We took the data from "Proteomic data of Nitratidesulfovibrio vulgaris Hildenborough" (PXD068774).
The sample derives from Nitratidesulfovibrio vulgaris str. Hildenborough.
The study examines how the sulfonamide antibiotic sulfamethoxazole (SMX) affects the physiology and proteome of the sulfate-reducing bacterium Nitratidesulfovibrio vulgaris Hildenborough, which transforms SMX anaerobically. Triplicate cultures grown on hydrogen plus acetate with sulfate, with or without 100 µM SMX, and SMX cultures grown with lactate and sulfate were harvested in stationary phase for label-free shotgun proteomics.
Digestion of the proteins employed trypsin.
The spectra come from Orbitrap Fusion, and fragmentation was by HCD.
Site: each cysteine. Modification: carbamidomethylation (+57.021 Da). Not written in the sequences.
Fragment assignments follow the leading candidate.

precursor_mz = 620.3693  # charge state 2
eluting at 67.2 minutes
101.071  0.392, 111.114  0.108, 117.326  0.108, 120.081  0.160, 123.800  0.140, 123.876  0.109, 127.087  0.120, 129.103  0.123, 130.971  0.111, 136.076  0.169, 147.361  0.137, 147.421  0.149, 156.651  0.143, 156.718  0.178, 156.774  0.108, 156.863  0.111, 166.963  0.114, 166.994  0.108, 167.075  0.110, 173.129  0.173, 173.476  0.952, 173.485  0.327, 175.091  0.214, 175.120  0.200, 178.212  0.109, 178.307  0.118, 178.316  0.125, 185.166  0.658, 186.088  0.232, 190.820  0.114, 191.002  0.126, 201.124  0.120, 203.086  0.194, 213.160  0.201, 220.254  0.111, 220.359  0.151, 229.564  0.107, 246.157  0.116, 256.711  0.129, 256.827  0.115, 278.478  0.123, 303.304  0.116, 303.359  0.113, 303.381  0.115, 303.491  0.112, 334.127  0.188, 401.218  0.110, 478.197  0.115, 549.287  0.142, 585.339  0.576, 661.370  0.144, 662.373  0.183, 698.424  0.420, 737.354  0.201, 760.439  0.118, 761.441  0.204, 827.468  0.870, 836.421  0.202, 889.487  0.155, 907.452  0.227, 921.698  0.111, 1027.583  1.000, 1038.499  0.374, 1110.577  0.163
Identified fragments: 175.120 (y1 +R) | 246.157 (y2 +A) | 585.339 (y5 +PLE) | 698.424 (y6 +L) | 827.468 (y7 +E) | 1027.583 (y9 +TV) | 213.160 (b2 +LV) | 185.166 (a2)
Candidate: LVTVELPLEAR - 0.99
Modifications: none; Formula: C56H98N14O17; Monoisotopic mass: 1238.7234 Da; Cleavages seen: 6 of 10; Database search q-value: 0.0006; Organism: Nitratidesulfovibrio vulgaris; Precursor neutral mass: 1238.724 Da